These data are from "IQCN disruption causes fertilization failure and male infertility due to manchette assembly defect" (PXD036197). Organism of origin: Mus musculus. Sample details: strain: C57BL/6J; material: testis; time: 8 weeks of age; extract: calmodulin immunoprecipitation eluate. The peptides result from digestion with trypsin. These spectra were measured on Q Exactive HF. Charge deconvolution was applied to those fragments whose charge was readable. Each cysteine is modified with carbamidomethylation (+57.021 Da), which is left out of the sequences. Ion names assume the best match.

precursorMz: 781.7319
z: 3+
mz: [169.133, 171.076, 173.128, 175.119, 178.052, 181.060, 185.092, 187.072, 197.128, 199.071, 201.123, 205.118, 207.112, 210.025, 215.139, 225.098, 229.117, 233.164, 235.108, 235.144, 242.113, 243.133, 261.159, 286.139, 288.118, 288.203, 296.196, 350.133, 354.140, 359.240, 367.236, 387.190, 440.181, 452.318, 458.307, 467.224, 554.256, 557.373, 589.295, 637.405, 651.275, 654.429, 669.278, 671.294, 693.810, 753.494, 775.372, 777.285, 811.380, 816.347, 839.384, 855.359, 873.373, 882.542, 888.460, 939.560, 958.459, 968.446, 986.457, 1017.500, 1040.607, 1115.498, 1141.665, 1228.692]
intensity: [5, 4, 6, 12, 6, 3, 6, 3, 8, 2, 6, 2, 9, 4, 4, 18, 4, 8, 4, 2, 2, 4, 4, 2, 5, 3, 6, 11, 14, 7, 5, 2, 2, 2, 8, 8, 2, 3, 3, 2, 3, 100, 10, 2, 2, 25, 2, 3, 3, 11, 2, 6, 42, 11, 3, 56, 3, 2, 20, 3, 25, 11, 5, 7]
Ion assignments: 175.119 [y(1)], 288.203 [y(2)], 359.240 [y(3)], 458.307 [y(4)], 557.373 [y(5)], 654.429 [y(6)], 753.494 [y(7)], 882.542 [y(8)], 939.560 [y(9)], 1040.607 [y(10)], 1141.665 [y(11)], 1228.692 [y(12)], 225.098 [b(2)], 354.140 [b(3)], 467.224 [b(4)], 554.256 [b(5)], 669.278 [b(6)], 816.347 [b(7)], 873.373 [b(8)], 986.457 [b(9)], 1115.498 [b(10)], 637.405 [y(6)-NH3], 651.275 [b(6)-H2O], 855.359 [b(8)-H2O], 968.446 [b(9)-H2O], 693.810 [b(13)-H2O++], 958.459 [a(9)], 169.133 [int(VP-CO)], 173.128 [int(LS-CO)], 187.072 [int(GE)], 197.128 [int(VP)], 201.123 [int(LS)], 215.139 [int(EL-CO)], 229.117 [int(EV)], 243.133 [int(EL)], 286.139 [int(GEV)], 288.118 [int(TGE)], 296.196 [int(VPV)], 350.133 [int(SDF)], 367.236 [int(PVVA)]
Putative peptide: SHELSDFGLESTTGEVPVVAIR
Probability correct: 0.99
Elemental formula: C102H163N27O36; Calculated mass: 2342.1754 Da; Mass error: -0.7 ppm; Share of listed intensity explained: 85%; Backbone bonds with an ion: 20 of 21; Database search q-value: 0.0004; Measured neutral mass: 2342.174 Da; Peptide ends: one end was not made by the enzyme; Residues whose order the peaks leave open: S1-H2